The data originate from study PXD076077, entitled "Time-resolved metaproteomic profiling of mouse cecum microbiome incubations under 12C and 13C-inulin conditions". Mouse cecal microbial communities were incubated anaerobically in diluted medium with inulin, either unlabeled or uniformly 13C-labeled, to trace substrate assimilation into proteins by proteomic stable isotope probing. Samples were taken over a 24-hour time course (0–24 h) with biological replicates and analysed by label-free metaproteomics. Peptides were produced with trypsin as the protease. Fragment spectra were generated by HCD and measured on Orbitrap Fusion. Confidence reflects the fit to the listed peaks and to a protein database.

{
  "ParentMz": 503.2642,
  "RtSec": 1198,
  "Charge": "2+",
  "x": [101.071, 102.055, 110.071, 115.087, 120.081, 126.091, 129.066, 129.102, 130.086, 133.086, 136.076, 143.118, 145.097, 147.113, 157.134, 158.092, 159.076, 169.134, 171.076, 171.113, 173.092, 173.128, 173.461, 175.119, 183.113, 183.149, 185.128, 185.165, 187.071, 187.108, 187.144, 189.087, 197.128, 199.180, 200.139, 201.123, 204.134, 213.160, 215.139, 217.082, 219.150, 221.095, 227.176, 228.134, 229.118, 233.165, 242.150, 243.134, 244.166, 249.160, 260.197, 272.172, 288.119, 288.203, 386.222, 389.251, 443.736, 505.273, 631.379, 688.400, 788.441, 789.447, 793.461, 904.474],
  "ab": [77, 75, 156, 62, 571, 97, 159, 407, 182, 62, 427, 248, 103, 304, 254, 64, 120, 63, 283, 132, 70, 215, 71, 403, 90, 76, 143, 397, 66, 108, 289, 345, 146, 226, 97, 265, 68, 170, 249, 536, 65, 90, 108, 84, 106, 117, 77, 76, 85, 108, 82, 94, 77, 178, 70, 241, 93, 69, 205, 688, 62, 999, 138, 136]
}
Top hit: TDTGELTIR
ID confidence: confident
Other contenders: nothing close
Modifications: none; Calculated mass: 1004.5138 Da; Mass error: +0.0 ppm; Explained intensity: 34%; Bonds covered: 7 of 8; Neutral mass: 1004.514 Da; Order not fixed by the main ion series: E5-L6
Peaks accounted for:
m/z 102.055: E immonium
m/z 158.092: y1-NH3
m/z 175.119: y1
m/z 189.087: a2
m/z 217.082: b2
m/z 288.119: int(TGE)
m/z 288.203: y2
m/z 386.222: y7-H2O^2+
m/z 389.251: y3
m/z 443.736: y8-H2O^2+
m/z 631.379: y5
m/z 688.400: y6
m/z 789.447: y7
m/z 904.474: y8